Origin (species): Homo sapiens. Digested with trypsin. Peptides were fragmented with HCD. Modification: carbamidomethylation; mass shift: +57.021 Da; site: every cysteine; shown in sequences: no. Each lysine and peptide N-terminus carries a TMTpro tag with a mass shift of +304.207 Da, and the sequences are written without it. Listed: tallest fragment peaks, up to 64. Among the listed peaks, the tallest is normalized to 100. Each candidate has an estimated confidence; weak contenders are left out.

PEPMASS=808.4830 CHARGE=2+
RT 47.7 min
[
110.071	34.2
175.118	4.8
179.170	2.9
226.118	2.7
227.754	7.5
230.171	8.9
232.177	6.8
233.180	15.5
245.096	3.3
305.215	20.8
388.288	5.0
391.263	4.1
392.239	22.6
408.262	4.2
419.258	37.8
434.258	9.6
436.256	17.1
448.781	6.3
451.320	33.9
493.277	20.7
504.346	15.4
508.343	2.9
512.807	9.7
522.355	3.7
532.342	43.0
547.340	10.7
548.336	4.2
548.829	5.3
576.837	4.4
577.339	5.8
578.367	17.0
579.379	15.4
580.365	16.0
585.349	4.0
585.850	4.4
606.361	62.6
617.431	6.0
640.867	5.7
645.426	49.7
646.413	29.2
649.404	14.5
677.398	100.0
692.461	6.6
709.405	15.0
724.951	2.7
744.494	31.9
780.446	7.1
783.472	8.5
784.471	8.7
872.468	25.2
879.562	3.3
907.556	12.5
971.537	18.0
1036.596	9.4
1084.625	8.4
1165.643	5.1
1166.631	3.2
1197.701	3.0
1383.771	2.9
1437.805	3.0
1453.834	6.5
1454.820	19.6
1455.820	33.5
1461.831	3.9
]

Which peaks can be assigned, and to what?
y1 at 451.32; y2 at 580.37; y3 at 709.41; y4 at 872.47; y5 at 971.54; y6 at 1084.63; y7 at 1197.70; b1 at 419.26; b2 at 532.34; b3 at 645.43; b4 at 744.49; b5 at 907.56; b6 at 1036.60; b7 at 1165.64; a1 at 391.26; a2 at 504.35; a3 at 617.43; a5 at 879.56; whole tag at 305.22

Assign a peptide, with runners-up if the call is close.
NIIVYEEK (0.99)

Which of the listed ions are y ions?
y1, y2, y3, y4, y5, y6 and y7.